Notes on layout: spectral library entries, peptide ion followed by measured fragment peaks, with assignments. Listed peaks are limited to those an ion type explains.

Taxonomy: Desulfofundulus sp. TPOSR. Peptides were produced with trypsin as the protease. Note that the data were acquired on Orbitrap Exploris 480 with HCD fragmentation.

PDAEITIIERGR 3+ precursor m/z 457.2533
-----
159.077: 25 <internal DA-CO>
175.119: 75 <y1>
185.093: 137 <a2>
187.071: 36 <internal DA>
194.625: 18 <y3++>
201.088: 28 <internal AE>
213.088: 159 <b2>
215.138: 37 <internal IT>
232.141: 21 <y2>
284.124: 42 <b3>
316.115: 89 <internal DAE>
388.245: 34 <y3>
413.169: 27 <b4>
422.755: 115 <y7++>
479.298: 238 <y8++>
500.259: 34 <y4-NH3>
517.285: 21 <y4>
534.808: 36 <y9-H2O++>
543.819: 148 <y9++>
570.335: 21 <y10-H2O++>
579.338: 606 <y10++>
613.345: 76 <y5-NH3>
627.844: 61 <y11-H2O++>
630.372: 32 <y5>
636.851: 1000 <y11++>
743.458: 25 <y6>
827.478: 104 <y7-NH3>
844.509: 47 <y7>
940.555: 23 <y8-NH3>
-----
Chance of being right: 0.99

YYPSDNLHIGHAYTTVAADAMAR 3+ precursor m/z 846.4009
-----
136.076: 727 <Y immonium>
157.097: 42 <internal PS-CO>
175.120: 39 <y1>
185.092: 46 <internal PS>
299.140: 766 <a2>
327.134: 151 <b2>
448.235: 144 <y4>
527.245: 56 <internal PSDNL>
563.263: 74 <y5>
634.300: 172 <y6>
664.307: 148 <internal PSDNLH>
705.337: 401 <y7>
717.841: 49 <y14++>
737.694: 322 <y21+++>
774.390: 41 <y15++>
804.407: 159 <y8>
834.418: 53 <y16-NH3++>
842.924: 125 <y16++>
905.457: 181 <y9>
956.481: 90 <y18++>
1006.502: 196 <y10>
1013.989: 41 <y19++>
1014.491: 60 <y19++ M+1>
1057.515: 141 <y20++>
1097.044: 95 <y21-H2O++>
1097.530: 125 <y21-NH3++>
1106.045: 1000 <y21++>
1169.572: 170 <y11>
1240.601: 101 <y12>
1377.665: 44 <y13>
1434.695: 182 <y14>
1547.767: 58 <y15>
-----
Chance of being right: 0.99

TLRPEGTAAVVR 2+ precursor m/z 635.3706
-----
112.087: 61 <R-NH3 immonium>
158.093: 44 <y1-NH3>
175.120: 544 <y1>
187.145: 190 <a2>
215.140: 128 <b2>
257.161: 109 <y2-NH3>
343.247: 49 <a3>
354.216: 60 <b3-NH3>
371.242: 353 <b3>
413.727: 51 <b8++>
449.244: 90 <b9++>
450.252: 101 <y9++>
498.780: 71 <b10++>
519.788: 172 <y10-NH3++>
528.303: 74 <y10++>
584.845: 46 <y11++>
626.359: 164 <prec-H2O++>
673.400: 198 <y7>
826.447: 63 <b8>
897.482: 235 <b9>
899.498: 1000 <y9>
968.554: 56 <a10>
996.557: 234 <b10>
1038.568: 87 <y10-NH3>
1067.627: 109 <a11>
1095.622: 282 <b11>
-----
Chance of being right: 0.99